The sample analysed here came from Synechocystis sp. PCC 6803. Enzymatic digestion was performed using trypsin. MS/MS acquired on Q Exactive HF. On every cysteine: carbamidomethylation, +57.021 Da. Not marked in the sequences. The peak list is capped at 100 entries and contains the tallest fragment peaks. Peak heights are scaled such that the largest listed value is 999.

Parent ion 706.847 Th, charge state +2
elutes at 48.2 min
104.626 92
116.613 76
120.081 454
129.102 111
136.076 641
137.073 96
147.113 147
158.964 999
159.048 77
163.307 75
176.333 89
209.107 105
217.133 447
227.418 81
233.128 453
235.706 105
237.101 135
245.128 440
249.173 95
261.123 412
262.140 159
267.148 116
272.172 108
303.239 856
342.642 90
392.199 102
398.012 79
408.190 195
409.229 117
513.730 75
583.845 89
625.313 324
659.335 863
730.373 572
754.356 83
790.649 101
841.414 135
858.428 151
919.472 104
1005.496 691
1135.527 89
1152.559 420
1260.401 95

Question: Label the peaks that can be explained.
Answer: 120.081 Imm-F | 129.102 y1-H2O | 136.076 Imm-Y | 147.113 y1 | 217.133 PF-CO internal | 233.128 a2 | 245.128 PF internal | 261.123 b2 | 262.140 y2 | 392.199 PFF internal | 408.190 b3 | 625.313 y11++ | 659.335 y6 | 730.373 y7 | 754.356 b6 | 858.428 y8 | 1005.496 y9 | 1152.559 y10

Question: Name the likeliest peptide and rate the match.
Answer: YPFFQAPQTADK
Match confidence: 0.99
Alternatives: none